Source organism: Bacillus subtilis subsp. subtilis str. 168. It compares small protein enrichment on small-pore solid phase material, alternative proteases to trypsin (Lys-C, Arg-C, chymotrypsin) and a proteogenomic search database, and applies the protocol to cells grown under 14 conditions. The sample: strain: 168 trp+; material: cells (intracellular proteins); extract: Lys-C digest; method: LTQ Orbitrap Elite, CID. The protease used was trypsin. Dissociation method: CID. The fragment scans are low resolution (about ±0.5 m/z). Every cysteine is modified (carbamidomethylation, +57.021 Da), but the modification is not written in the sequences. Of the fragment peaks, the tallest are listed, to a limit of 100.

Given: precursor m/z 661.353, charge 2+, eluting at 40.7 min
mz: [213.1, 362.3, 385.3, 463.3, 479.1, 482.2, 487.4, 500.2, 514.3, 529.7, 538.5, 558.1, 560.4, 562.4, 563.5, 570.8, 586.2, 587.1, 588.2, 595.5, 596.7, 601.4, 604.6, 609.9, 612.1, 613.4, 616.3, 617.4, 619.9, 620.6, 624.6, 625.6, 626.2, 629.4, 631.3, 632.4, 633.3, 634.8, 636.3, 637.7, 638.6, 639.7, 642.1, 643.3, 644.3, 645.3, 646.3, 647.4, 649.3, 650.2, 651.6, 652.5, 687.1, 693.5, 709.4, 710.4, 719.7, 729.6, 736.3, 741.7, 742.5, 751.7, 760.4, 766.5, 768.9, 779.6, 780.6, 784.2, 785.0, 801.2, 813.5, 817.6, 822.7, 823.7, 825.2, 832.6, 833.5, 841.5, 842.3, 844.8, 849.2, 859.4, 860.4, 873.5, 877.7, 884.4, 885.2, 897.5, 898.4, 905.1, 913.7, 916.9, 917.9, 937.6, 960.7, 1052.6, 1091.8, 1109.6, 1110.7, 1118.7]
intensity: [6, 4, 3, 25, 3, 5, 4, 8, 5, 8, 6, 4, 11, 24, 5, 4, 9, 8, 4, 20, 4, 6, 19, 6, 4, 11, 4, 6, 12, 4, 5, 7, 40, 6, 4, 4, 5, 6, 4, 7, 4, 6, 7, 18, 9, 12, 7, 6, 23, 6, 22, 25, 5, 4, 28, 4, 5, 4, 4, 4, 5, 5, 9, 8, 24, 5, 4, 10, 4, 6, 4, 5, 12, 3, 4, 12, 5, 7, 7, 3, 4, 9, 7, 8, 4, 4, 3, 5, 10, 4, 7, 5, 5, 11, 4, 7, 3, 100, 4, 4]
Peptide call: LVGDDLFVTNTK
Posterior probability: 0.99
Modified residues: none
Molecular formula: C59H96N14O20
Calculated monoisotopic mass: 1320.6925 Da
Organism: Bacillus subtilis
Specificity: one end was not made by the enzyme
Order taken from the database: L1-V2, N10-K12
Identified fragments: y3 (362.3); y4 (463.3); y5 (562.4); y6 (709.4); y7 (822.7); y8 (937.6); y9 (1052.6); y10 (1109.6); b4 (385.3); b5 (500.2); b6 (613.4); b7 (760.4); b8 (859.4); b5-H2O (482.2); b7-H2O (742.5); b8-H2O (841.5); precursor-H2O++ (652.5); y5 isotope (563.5); y6 isotope (710.4); y7 isotope (823.7); y10 isotope (1110.7)